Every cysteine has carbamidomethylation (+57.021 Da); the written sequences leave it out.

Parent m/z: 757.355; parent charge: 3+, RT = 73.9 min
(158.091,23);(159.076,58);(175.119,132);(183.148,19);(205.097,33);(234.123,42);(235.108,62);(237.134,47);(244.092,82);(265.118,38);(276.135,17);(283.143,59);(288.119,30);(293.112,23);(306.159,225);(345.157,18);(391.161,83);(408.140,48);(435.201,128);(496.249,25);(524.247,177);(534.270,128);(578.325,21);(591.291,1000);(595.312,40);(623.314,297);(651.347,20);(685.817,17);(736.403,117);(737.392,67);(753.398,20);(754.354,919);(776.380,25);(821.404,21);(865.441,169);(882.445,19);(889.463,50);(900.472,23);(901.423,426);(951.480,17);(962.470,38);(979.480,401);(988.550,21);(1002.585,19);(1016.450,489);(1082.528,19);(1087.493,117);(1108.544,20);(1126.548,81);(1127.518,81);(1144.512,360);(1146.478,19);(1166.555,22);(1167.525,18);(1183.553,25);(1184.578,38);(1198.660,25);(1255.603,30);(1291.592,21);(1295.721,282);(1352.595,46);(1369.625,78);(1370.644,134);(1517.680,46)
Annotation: 158.091: y1-NH3; 159.076: b2; 175.119: y1; 205.097: FG internal; 237.134: VH internal; 244.092: EN internal; 276.135: FGA internal; 288.119: b3; 306.159: y2; 391.161: ENF internal; 435.201: y3; 496.249: a5; 524.247: b5; 534.270: y4; 591.291: y5; 623.314: b6; 736.403: b7; 754.354: y6; 865.441: b8; 901.423: y7; 979.480: b9; 1016.450: y8; 1087.493: y9; 1108.544: b10-H2O; 1126.548: b10; 1144.512: y10; 1166.555: b11-NH3
Best candidate: SAEVHVLENFGADFYGVEMR, probability 0.99
Molecular formula: C101H148N26O32S
Explained intensity: 78%
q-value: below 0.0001
Taxon: Sordaria macrospora
Apparently also in the isolation window: FAPPLVITEEELR (2+), giving 776.380: y6; 889.463: y7; 1198.660: y10; 1295.721: y11

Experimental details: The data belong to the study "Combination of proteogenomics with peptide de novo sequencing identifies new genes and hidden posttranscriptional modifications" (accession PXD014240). The origin of the sample is Sordaria macrospora. The proteins underwent trypsin digestion.